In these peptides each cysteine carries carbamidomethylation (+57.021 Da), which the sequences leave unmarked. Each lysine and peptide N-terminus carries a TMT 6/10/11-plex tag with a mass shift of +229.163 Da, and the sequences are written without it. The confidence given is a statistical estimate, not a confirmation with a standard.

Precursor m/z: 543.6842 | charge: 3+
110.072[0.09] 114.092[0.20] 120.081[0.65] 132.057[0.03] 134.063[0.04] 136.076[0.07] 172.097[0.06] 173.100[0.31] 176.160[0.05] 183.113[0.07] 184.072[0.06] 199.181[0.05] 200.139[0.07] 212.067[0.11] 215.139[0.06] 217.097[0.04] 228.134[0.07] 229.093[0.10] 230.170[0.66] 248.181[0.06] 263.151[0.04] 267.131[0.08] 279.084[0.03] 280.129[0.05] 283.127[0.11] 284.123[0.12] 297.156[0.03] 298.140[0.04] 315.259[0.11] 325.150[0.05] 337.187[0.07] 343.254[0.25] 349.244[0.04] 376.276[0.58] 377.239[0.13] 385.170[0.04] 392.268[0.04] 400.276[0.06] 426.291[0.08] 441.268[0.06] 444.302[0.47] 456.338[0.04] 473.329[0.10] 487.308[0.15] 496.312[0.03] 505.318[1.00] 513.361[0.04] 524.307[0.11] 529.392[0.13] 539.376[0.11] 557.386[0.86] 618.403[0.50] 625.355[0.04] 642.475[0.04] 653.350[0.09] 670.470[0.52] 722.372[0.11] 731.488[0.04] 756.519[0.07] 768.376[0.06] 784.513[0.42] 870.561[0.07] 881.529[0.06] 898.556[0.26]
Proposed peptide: ITLLNNLIEK - 99%
Mods: only the fixed ones
Formula: C69[13C]8H135N15[15N]2O20
Precursor error: +1.8 ppm
Matched intensity: 65%
Bond coverage: 9 of 9
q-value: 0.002
Protein: Uncharacterized protein (PF3D7_1234500, Q8I577)
Taxon: Plasmodium falciparum
Neutral mass: 1628.031 Da
Residues the ladder does not order: none
Ions assigned: 376.276 (y1+) | 505.318 (y2+) | 618.403 (y3+) | 731.488 (y4+) | 343.254 (b1+) | 444.302 (b2+) | 557.386 (b3+) | 670.470 (b4+) | 784.513 (b5+) | 898.556 (b6+) | 487.308 (y2-H2O+) | 426.291 (b2-H2O+) | 539.376 (b3-H2O+) | 881.529 (b6-NH3+) | 315.259 (a1+) | 529.392 (a3+) | 642.475 (a4+) | 756.519 (a5+) | 870.561 (a6+) | 200.139 (int. LN-CO) | 215.139 (int. TL) | 228.134 (int. LN) | 229.093 (int. NN) | 230.170 (intact tag)

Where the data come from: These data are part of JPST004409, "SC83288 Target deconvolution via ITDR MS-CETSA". Sample organism: Plasmodium falciparum. enzyme=trypsin. Acquisition details: instrument Q Exactive, fragmentation HCD.